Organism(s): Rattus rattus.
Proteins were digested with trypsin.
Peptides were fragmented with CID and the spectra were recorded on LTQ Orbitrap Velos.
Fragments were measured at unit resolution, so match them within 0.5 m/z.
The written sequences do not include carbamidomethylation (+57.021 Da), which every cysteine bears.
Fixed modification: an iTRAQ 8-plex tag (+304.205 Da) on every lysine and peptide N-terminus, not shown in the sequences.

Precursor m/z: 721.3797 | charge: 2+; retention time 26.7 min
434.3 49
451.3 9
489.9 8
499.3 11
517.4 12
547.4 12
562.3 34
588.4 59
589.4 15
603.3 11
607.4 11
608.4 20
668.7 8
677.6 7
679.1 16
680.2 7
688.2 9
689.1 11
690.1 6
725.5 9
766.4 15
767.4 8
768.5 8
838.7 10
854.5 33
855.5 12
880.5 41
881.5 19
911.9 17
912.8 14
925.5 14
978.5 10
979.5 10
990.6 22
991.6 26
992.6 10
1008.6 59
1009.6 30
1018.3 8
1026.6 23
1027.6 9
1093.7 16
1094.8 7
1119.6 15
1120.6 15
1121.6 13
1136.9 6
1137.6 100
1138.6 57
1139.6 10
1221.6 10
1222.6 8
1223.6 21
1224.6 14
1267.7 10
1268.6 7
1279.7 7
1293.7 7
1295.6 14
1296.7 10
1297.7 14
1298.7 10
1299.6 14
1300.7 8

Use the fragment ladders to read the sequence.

In neutral form, the 2+ precursor at m/z 721.3797 has a mass of 1440.745 Da.

y ladder as read from the C-terminus, with water plus a proton (19.018) as the base:
y(n) 517.4: +498.4 = a gap, left open
y(n) 588.4: +71.0 = A
y(n) 880.5: +292.1 = a gap that fits E + Y (order open)
y(n) 1008.6: +128.1 = Q
Taking the last y ion from MH+ leaves 433.2 = E with the terminal +304.21

b series, N-terminal end first, starting from the mass of a proton (1.007):
b1 434.3: +433.3 = E with the terminal +304.21
b2 562.3: +128.0 = Q
b3 725.5: +163.2 = Y
b4 854.5: +129.0 = E
b5 925.5: +71.0 = A
b6 1026.6: +101.1 = T
b8 1267.7: +241.1 = a gap that fits L/I + Q (order open)
Gap from the last b ion to MH+ - H2O: 156.0 = R

These singly charged ions give only part of the sequence: EQYEAT[241.1]R.

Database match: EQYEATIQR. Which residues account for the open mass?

Gap 241.1 -> IQ (241.143)
Total: 1440.752 Da calculated, 1440.745 Da from the precursor.

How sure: 0.99
Fragment annotation: 434.3 is b(1); 517.4 is y(4); 562.3 is b(2); 588.4 is y(5); 589.4 is y(5) iso1; 725.5 is b(3); 854.5 is b(4); 855.5 is b(4) iso1; 880.5 is y(7); 881.5 is y(7) iso1; 925.5 is b(5); 990.6 is y(8)-H2O; 991.6 is y(8)-NH3; 992.6 is y(8)-NH3 iso1; 1008.6 is y(8); 1009.6 is y(8) iso1; 1026.6 is b(6); 1027.6 is b(6) iso1; 1267.7 is b(8); 1268.6 is b(8) iso1